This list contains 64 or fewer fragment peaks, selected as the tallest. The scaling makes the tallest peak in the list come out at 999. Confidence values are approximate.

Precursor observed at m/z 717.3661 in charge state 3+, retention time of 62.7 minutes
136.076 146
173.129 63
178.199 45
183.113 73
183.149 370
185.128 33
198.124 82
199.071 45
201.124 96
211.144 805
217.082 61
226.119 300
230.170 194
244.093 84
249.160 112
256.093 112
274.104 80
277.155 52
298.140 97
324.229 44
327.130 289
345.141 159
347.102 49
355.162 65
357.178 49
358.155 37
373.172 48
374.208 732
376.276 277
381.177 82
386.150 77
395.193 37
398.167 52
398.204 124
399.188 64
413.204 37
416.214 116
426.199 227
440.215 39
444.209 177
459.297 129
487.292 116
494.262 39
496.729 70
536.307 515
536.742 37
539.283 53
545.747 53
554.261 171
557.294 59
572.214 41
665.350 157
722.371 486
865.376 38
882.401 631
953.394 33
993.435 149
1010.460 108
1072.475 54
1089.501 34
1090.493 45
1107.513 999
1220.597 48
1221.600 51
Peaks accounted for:
376.28  y1 +K(tmt)
536.31  y2 +C(cam)
665.35  y3 +E
722.37  y4 +G
882.40  y5 +C(cam)
1010.46  y6 +Q
1107.51  y7 +P
554.26  y7 2+
1220.60  y8 +I
244.09  b3 +AGD
345.14  b4 +T
444.21  b5 +V
557.29  b6 +I
865.38  y5-NH3
993.44  y6-NH3
496.73  y6-H2O 2+
1089.50  y7-H2O
1090.49  y7-NH3
545.75  y7-NH3 2+
327.13  b4-H2O
426.20  b5-H2O
539.28  b6-H2O
416.21  a5
173.13  internal TV-CO
183.11  internal TV-H2O
183.15  internal IP-CO
198.12  internal PQ-CO
199.07  internal DT-H2O
201.12  internal TV
211.14  internal IP
217.08  internal DT
226.12  internal PQ
249.16  internal LY-CO
256.09  internal GDT-H2O
274.10  internal GDT
277.16  internal LY
324.23  internal IPL
347.10  internal C(cam)GE
373.17  internal GDTV
374.21  internal PLY
386.15  internal PQC(cam)
487.29  internal IPLY
572.21  internal PQC(cam)GE
136.08  immonium Y
230.17  intact tag
1221.60  y8 isotope
Proposed sequence: AGDTVIPLYIPQC(cam)GEC(cam)K(tmt) (0.99)
Elemental formula: C91[13C]4H153N22[15N]O29S2
Error: +0.7 ppm
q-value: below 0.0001
Protein match: Alcohol dehydrogenase class-3 (Adh5, P28474)
Protein's organism: Mus musculus
Order not shown by the fragments: A1-D3, P7-Y9

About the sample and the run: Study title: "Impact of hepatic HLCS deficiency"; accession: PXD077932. Taxon: Mus musculus. Digestion enzyme: trypsin. Run on Orbitrap Fusion Lumos, fragmented with HCD.